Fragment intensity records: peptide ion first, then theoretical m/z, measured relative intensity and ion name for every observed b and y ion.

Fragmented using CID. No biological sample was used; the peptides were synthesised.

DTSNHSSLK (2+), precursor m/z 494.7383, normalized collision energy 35
147.113 10 y1
217.082 11 b2
260.197 7 y2
278.112 2 b5^2
286.164 9 y5^2
304.114 2 b3
343.185 6 y6^2
347.229 13 y3
365.144 8 b7^2
386.701 59 y7^2
418.157 3 b4
434.261 27 y4
437.225 100 y8^2
555.216 11 b5
571.320 18 y5
642.248 9 b6
685.363 19 y6
729.280 8 b7
772.395 37 y7
842.364 31 b8
873.442 1 y8

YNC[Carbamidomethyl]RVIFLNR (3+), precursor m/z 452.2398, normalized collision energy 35
175.119 1 y1
201.627 1 y3^2
275.161 12 y4^2
278.114 9 b2
289.162 11 y2
297.626 2 b4^2
331.703 5 y5^2
347.160 20 b5^2
381.237 20 y6^2
402.246 27 y3
403.703 49 b6^2
459.288 5 y7^2
477.237 10 b7^2
533.779 5 b8^2
539.303 48 y8^2
549.314 100 y4
594.245 3 b4
596.324 24 y9^2
662.398 16 y5
693.314 16 b5
761.467 1 y6
806.398 7 b6
953.466 1 b7

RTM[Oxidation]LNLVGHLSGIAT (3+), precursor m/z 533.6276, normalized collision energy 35
191.103 16 y2
203.099 1 b3^2
258.156 3 b2
259.641 2 b4^2
304.187 1 y3
316.663 22 b5^2
349.695 1 y7^2
361.208 2 y4
373.205 53 b6^2
405.191 8 b3
422.739 19 b7^2
427.740 2 y9^2
448.240 1 y5
451.250 6 b8^2
484.282 3 y10^2
518.276 10 b4
541.304 1 y11^2
561.324 1 y6
597.846 1 y12^2
619.837 21 b11^2
632.318 39 b5
648.348 100 b12^2
698.383 1 y7
721.887 1 y14^2
745.403 75 b6
755.405 8 y8
844.471 27 b7
854.473 3 y9
901.492 20 b8
967.557 1 y10
1038.551 2 b9
1081.600 1 y11
1151.635 1 b10
1238.667 1 b11
1295.689 1 b12

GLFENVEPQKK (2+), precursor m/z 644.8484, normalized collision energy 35
275.208 6 y2
315.184 1 y5^2
318.181 8 b3
403.266 3 y3
421.740 6 y7^2
447.224 6 b4
486.261 15 y8^2
500.319 100 y4
559.796 100 y9^2
561.267 7 b5
571.796 1 b10^2
616.338 9 y10^2
629.362 40 y5
660.335 11 b6
728.430 24 y6
789.378 16 b7
842.473 51 y7
886.430 1 b8
971.516 29 y8
1014.489 5 b9
1118.584 12 y9
1142.584 9 b10

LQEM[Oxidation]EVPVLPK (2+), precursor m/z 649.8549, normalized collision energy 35
242.150 15 b2
244.166 27 y2
277.189 1 y5^2
326.723 1 y6^2
357.250 15 y3
371.193 6 b3
391.245 1 y7^2
456.318 2 y4
464.762 1 y8^2
518.228 7 b4
529.284 10 y9^2
553.371 100 y5
593.313 8 y10^2
652.439 1 y6
746.339 43 b6
781.482 11 y7
843.392 2 b7
928.517 15 y8
942.460 13 b8
1055.544 41 b9
1057.560 57 y9
1152.597 1 b10
1185.618 1 y10

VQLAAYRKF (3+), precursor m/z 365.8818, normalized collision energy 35
166.086 1 y1
225.645 1 y3^2
228.134 13 b2
294.181 1 y2
307.176 1 y4^2
341.218 1 b3
342.695 3 y5^2
378.214 9 y6^2
401.732 1 b7^2
412.255 1 b4
434.756 100 y7^2
450.282 1 y3
465.780 1 b8^2
483.293 1 b5
498.785 33 y8^2
613.346 1 y4
646.356 1 b6
684.383 2 y5
755.420 1 y6
802.457 1 b7
868.504 1 y7